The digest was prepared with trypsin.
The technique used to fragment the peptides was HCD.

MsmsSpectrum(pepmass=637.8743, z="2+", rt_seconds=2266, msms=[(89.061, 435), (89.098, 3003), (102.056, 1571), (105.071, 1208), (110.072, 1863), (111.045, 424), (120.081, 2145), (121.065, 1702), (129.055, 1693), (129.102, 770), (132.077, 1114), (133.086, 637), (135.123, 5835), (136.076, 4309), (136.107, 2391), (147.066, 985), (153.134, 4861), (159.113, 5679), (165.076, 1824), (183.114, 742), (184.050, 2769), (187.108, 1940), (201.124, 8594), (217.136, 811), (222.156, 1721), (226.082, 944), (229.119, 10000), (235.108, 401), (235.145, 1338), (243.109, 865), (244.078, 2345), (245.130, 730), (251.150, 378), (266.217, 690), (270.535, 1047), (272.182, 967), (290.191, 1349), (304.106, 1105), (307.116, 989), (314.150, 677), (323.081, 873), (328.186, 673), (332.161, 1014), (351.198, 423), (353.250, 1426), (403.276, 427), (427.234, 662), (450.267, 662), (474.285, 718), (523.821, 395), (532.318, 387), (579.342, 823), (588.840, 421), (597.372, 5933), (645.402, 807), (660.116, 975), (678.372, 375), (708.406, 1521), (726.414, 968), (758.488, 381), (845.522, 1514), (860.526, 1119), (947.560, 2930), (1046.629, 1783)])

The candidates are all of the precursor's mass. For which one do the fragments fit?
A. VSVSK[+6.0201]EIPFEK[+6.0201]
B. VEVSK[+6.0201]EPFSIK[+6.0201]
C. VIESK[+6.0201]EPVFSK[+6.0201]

Answer: B, VEVSK[+6.0201]EPFSIK[+6.0201].

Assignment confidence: 99%
Peak labels:
ion	m/z
y1	153.134
y2	266.217
y3	353.250
y5	597.372
y6	726.414
y7	860.526
y8	947.560
y8++	474.285
y9	1046.629
y9++	523.821
b2	229.119
b3	328.186
b6	678.372
y1-H2O	135.123
y1-NH3	136.107
y6-H2O	708.406
y10-H2O++	579.342
a2	201.124
int. VS-CO	159.113
int. VS	187.108
int. PF-CO	217.136
int. SK[+6.0201]	222.156
int. FS	235.108
int. PF	245.130
int. PFS-H2O	314.150
int. PFS	332.161
int. SK[+6.0201]E	351.198
int. EVSK[+6.0201]	450.267
E immonium	102.056
F immonium	120.081